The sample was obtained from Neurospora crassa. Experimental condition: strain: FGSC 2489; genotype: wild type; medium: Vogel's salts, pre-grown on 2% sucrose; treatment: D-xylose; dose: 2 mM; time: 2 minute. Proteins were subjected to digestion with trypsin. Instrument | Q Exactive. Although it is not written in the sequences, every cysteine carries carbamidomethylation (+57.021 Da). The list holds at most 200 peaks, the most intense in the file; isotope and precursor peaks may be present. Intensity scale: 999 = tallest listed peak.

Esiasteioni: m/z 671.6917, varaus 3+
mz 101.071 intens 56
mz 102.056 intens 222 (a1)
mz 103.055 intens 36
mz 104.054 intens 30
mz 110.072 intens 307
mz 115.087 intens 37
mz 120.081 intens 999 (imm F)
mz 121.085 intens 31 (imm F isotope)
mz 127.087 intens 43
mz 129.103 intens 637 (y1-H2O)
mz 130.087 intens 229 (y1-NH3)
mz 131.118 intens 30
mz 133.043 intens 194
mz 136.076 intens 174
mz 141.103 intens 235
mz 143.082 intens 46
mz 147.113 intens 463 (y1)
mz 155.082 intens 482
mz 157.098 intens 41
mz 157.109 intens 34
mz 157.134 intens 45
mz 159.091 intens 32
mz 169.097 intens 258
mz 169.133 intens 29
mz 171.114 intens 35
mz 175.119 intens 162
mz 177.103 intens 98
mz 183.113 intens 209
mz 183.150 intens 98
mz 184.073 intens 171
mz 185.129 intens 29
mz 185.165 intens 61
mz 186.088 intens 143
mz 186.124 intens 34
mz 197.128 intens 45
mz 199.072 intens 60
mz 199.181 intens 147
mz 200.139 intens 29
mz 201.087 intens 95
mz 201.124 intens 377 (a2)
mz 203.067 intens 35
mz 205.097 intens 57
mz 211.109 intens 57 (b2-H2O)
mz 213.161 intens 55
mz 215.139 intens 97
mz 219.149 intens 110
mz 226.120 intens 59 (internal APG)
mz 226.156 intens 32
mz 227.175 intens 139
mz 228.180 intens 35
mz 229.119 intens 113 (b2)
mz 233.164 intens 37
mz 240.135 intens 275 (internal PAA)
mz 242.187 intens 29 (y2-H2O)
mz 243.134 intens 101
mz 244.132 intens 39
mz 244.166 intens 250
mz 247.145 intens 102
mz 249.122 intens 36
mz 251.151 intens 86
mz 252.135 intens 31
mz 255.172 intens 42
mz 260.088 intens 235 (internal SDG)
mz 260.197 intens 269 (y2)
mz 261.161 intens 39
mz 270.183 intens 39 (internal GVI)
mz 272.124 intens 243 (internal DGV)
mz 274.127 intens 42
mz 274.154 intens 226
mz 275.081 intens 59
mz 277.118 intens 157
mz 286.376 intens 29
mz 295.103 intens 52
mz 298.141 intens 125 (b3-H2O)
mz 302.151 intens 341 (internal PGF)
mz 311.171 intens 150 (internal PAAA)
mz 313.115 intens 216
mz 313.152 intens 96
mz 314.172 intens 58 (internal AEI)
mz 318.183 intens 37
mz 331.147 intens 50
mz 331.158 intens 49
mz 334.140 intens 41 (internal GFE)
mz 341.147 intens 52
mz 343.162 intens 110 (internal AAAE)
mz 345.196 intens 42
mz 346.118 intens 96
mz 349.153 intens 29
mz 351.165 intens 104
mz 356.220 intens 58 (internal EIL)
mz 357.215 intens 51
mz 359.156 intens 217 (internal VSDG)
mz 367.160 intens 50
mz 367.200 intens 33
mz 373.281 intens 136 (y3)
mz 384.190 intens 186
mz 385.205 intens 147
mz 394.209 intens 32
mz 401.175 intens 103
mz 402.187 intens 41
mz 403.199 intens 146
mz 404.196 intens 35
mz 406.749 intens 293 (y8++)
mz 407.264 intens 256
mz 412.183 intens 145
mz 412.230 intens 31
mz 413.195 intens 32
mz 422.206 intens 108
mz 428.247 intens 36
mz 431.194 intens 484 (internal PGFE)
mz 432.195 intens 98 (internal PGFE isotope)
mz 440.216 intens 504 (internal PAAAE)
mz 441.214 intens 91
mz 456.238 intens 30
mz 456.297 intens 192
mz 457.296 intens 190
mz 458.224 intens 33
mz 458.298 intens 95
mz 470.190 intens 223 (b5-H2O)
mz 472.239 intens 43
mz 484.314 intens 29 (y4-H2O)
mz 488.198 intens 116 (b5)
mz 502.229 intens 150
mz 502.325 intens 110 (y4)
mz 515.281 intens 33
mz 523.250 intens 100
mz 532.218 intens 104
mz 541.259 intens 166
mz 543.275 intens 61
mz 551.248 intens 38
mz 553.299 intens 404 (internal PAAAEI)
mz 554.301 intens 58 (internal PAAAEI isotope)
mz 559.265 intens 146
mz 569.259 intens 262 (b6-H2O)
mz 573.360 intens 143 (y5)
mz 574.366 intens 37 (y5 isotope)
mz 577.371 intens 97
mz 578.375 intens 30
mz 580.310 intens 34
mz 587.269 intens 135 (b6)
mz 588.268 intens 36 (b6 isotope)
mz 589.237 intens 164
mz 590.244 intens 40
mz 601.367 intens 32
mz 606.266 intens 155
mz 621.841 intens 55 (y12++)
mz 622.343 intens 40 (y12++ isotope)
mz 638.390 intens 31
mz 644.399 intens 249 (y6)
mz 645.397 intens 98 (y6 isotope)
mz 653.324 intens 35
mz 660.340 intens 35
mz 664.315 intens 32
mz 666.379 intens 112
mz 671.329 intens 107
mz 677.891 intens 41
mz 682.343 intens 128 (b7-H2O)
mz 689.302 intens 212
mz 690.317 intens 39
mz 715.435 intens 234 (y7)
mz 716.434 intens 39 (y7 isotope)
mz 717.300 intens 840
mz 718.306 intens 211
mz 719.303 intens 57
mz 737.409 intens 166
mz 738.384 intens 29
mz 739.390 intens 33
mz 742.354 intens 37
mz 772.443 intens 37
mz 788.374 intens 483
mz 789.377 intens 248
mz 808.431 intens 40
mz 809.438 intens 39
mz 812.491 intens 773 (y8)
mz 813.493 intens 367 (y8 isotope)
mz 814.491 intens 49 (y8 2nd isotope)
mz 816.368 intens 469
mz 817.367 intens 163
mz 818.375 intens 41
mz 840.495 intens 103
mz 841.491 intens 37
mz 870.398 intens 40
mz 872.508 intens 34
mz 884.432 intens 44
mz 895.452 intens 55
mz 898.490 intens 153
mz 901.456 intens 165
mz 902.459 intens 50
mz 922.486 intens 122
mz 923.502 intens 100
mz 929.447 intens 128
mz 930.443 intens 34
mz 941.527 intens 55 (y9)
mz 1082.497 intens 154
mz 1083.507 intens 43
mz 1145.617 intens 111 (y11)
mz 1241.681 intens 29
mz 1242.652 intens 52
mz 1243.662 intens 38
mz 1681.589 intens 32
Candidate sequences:
1. EVSDGVIAPGFEPAAAEILK: 0.99
Mods: none | Precursor error: +3.3 ppm | Share of listed intensity explained: 42% | Bond coverage: 14 of 19 | Measured neutral mass: 2012.053 Da